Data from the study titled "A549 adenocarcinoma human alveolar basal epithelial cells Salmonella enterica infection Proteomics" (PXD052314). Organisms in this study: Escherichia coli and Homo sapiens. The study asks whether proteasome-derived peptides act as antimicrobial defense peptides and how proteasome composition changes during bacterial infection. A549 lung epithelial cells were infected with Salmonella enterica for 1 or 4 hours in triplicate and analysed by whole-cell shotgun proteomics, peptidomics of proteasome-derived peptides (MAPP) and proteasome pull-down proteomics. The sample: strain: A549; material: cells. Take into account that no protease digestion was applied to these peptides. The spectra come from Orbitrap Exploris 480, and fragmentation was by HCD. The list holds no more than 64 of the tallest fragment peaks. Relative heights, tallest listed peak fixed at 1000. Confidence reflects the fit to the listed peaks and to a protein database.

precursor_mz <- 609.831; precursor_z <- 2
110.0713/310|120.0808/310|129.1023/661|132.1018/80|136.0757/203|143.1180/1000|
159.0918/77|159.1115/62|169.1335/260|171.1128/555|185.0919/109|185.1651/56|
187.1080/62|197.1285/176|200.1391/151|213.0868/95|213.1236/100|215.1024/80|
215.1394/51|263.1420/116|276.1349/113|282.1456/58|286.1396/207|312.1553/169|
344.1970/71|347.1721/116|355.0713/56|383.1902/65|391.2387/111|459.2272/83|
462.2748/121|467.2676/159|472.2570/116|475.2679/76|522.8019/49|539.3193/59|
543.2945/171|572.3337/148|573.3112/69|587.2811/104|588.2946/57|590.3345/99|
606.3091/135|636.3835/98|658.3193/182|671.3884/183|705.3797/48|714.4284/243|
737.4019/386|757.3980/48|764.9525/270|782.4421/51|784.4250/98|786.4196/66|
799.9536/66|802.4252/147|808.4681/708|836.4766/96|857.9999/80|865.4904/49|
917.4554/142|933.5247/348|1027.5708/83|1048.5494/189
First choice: AVDPVFQAKML [0.99]
Formula: C56H91N13O15S
Theoretical neutral mass: 1217.6478 Da
Explained intensity: 47%
Backbone bonds with an ion: 9 of 10
Protein's organism: Homo sapiens
Neutral mass: 1217.647 Da
Order not fixed by the main ion series: A1-V2
What each peak is: {"132.1018": "y1", "263.1420": "y2", "391.2387": "y3", "462.2748": "y4", "590.3345": "y5", "737.4019": "y6", "836.4766": "y7", "933.5247": "y8", "467.2676": "y8^2+", "1048.5494": "y9", "171.1128": "b2", "286.1396": "b3", "383.1902": "b4", "573.3112": "y5-NH3", "143.1180": "a2", "312.1553": "int VDP", "344.1970": "int PVF", "347.1721": "int FQA", "459.2272": "int DPVF", "472.2570": "int PVFQ", "475.2679": "int FQAK", "543.2945": "int PVFQA", "671.3884": "int PVFQAK", "120.0808": "imm. F"}